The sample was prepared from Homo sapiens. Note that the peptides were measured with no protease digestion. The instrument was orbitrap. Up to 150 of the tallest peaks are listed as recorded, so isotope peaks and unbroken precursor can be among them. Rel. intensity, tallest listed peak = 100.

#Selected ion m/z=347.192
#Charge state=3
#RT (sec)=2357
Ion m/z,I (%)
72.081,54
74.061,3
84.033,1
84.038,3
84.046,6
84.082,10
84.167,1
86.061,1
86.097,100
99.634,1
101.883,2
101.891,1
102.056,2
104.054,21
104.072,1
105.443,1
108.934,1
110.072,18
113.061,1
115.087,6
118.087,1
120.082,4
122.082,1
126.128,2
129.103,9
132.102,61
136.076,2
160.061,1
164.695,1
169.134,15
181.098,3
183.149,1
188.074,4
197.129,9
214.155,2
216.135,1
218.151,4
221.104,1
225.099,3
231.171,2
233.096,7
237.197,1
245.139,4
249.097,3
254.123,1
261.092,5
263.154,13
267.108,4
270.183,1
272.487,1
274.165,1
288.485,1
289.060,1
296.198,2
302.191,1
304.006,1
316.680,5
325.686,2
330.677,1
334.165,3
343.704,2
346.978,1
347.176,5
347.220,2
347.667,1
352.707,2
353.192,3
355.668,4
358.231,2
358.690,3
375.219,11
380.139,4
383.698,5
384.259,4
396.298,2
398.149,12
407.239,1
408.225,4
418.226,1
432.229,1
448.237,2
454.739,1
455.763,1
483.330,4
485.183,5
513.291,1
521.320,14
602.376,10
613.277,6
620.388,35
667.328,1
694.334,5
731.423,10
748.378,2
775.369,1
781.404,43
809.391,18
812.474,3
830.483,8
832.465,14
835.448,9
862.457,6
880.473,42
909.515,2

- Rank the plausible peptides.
  MEHSKPVVL, very strong

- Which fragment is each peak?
  y1 (132.102), y2 (231.171), b2 (261.092), b3 (398.149), b4 (485.183), b5 (613.277), b6 2+ (355.668), b7 (809.391), b8 2+ (454.739), b3-H2O (380.139), a2 (233.096), a7 (781.404), int(PV-CO) (169.134), int(PV) (197.129), int(SK) (216.135), int(HS) (225.099), int(EH-H2O) (249.097), int(EH) (267.108), int(PVV) (296.198), int(HSK) (353.192), immonium V (72.081), immonium E-H2O (84.046), immonium K-NH3 (84.082), immonium L/I (86.097), immonium E (102.056), immonium M (104.054), immonium H (110.072)

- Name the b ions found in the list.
  b2, b3, b4, b5, b6, b7 and b8.

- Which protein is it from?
  Nesprin-2 (SYNE2, Q8WXH0), residues 5300 to 5308.